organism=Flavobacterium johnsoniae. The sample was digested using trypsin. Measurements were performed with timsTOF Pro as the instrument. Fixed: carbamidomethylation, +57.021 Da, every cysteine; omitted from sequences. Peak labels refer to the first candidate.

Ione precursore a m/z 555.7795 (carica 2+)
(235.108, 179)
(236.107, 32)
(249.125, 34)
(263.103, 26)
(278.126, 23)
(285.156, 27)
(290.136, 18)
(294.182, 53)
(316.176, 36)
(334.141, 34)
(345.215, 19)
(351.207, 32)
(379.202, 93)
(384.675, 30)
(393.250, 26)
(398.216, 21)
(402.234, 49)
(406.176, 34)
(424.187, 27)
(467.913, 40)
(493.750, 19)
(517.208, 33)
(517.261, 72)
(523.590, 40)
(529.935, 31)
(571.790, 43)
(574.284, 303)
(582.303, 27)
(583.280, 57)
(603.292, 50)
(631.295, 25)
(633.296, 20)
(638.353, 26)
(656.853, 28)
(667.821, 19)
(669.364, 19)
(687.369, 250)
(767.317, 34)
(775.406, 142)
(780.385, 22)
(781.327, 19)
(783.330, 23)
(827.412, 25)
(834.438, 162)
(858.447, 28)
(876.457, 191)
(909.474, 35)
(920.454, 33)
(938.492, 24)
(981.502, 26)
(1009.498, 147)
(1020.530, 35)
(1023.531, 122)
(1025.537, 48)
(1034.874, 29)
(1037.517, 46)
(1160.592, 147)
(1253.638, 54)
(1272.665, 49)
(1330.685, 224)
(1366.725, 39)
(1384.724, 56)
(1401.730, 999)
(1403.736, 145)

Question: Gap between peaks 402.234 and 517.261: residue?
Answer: The gap comes to 115.027. The residue that fits is asparagine (N) with deamidation, residue mass 115.027.

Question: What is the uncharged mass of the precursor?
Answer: 1109.544 Da, found by subtracting 1.00728 from the m/z and multiplying the difference by 2.

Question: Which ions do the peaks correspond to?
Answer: 249.125 (a2) | 345.215 (y3) | 402.234 (y4) | 406.176 (b3-H2O) | 424.187 (b3) | 517.261 (y5) | 574.284 (y6) | 669.364 (y7-H2O) | 687.369 (y7) | 834.438 (y8) | 981.502 (y9)

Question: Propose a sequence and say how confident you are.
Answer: EFFLGN[Deamidated]GTPK (99%)

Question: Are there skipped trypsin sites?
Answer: It has none.

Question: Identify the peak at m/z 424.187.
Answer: That's b3 at m/z 424.187, in other words the first 3 residues (EFF), charge 1+.

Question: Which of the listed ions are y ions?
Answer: y3, y4, y5, y6, y7, y8 and y9.

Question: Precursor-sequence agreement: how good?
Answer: A theoretical m/z of 555.7769 puts the error at +4.6 ppm.